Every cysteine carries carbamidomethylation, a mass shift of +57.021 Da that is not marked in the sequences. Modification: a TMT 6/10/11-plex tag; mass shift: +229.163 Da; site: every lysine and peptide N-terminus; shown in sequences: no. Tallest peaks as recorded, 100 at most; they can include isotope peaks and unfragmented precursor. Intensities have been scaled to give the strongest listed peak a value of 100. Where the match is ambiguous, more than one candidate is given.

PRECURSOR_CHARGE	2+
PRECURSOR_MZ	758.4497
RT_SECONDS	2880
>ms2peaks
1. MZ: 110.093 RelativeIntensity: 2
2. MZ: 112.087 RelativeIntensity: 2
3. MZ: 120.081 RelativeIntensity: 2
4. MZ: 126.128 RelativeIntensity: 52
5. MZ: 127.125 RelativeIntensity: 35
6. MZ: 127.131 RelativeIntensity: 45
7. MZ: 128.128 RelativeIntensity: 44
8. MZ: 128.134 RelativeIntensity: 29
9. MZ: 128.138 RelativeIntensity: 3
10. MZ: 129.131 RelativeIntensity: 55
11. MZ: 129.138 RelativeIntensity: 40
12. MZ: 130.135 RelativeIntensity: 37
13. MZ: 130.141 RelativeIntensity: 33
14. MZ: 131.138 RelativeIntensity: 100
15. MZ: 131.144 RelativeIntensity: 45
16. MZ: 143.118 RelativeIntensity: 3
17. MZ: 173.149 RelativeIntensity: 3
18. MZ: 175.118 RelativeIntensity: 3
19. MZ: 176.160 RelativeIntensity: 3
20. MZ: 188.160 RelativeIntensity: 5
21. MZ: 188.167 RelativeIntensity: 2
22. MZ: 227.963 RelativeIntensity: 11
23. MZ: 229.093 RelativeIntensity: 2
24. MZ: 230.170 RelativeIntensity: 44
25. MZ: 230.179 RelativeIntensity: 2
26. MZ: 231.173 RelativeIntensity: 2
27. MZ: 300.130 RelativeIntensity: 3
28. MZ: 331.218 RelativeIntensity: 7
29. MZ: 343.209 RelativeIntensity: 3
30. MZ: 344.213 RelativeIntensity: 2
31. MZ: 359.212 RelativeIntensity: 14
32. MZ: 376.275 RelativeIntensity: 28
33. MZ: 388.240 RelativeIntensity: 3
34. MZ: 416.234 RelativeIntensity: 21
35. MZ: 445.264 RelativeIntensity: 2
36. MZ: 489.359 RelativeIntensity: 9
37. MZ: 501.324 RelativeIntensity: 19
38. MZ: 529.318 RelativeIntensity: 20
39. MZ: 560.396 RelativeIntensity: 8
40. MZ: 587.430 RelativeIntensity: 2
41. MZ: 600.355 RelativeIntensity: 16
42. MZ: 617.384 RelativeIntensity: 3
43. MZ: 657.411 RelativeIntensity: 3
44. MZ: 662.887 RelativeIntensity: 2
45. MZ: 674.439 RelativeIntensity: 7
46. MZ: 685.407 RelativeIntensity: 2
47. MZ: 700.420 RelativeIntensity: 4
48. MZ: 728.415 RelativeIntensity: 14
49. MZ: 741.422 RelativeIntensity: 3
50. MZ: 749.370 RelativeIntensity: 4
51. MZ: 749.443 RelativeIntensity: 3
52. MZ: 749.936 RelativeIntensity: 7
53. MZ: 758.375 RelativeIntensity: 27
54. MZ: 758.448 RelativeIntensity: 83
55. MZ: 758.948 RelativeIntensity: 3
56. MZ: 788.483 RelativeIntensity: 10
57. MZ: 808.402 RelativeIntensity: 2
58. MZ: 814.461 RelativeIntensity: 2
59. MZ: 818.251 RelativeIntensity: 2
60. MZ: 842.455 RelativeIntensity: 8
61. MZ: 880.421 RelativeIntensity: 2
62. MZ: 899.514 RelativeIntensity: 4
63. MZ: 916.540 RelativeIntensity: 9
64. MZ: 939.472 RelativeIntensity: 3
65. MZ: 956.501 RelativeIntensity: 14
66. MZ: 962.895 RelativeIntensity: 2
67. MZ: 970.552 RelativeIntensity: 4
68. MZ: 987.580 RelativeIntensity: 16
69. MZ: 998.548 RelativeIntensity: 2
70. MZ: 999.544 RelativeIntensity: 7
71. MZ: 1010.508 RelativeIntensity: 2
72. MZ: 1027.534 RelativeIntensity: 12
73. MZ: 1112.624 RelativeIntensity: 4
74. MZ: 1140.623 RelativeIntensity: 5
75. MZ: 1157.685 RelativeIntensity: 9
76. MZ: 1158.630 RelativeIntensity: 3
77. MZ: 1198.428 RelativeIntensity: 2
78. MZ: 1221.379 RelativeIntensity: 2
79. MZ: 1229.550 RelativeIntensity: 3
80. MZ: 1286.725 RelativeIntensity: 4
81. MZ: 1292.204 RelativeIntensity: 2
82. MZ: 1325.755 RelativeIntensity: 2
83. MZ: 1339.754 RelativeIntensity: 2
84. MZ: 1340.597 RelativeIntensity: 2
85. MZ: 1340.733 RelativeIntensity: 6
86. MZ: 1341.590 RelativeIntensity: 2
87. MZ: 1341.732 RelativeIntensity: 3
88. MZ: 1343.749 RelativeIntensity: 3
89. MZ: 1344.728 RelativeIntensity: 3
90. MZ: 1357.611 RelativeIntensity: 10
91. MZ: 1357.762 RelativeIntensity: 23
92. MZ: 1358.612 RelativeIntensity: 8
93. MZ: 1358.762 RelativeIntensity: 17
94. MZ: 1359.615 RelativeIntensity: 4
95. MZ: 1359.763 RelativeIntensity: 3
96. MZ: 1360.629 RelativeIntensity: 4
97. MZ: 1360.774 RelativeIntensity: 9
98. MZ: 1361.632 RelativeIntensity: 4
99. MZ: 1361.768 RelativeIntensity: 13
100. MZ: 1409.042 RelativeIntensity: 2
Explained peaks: [(376.275, "y1 +K"), (489.359, "y2 +L"), (560.396, "y3 +A"), (674.439, "y4 +N"), (788.483, "y5 +N"), (916.540, "y6 +Q"), (987.580, "y7 +A"), (1157.685, "y9 +GI"), (359.212, "b1 +E"), (416.234, "b2 +G"), (529.318, "b3 +I"), (600.355, "b4 +A"), (728.415, "b5 +Q"), (842.455, "b6 +N"), (956.501, "b7 +N"), (1027.534, "b8 +A"), (1140.623, "b9 +L"), (657.411, "y4-NH3"), (899.514, "y6-NH3"), (970.552, "y7-NH3"), (939.472, "b7-NH3"), (1010.508, "b8-NH3"), (331.218, "a1"), (388.240, "a2"), (501.324, "a3"), (700.420, "a5"), (814.461, "a6"), (999.544, "a8"), (1112.624, "a9"), (749.443, "parent-H2O^2"), (749.936, "parent-NH3^2"), (758.448, "parent^2"), (229.093, "int NN"), (300.130, "int NNA"), (230.170, "tag ion"), (126.128, "tag reporter"), (127.125, "tag reporter"), (127.131, "tag reporter"), (128.128, "tag reporter"), (128.134, "tag reporter"), (128.138, "tag reporter"), (129.131, "tag reporter"), (129.138, "tag reporter"), (130.135, "tag reporter"), (130.141, "tag reporter"), (131.138, "tag reporter"), (131.144, "tag reporter"), (231.173, "tag ion+i"), (758.948, "parent^2+i")]
Proposed sequence: EGIAQNNALK
Probability correct: 99%
Modifications: only the fixed ones
Molecular formula: C60[13C]8H116N16[15N]2O20
Mass error: +1.7 ppm
Bonds covered: 9 of 9
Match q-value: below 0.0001
Protein match: ORF (ORF, Q8I7Q1)
Protein positions: 119-128
Organism: Drosophila melanogaster
Observed mass: 1514.885 Da
Residues whose order the peaks leave open: none

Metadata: The sample was taken from Drosophila melanogaster. Experimental condition: material: embryos; time: 18-24 h after egg laying; extract: anti-HA immunoprecipitation; mixed conditions: BRWD3-HA IP and Oregon-R control IP, 3 replicates each. Proteolytic enzyme: trypsin. Instrument: Orbitrap Fusion (fragmentation by HCD).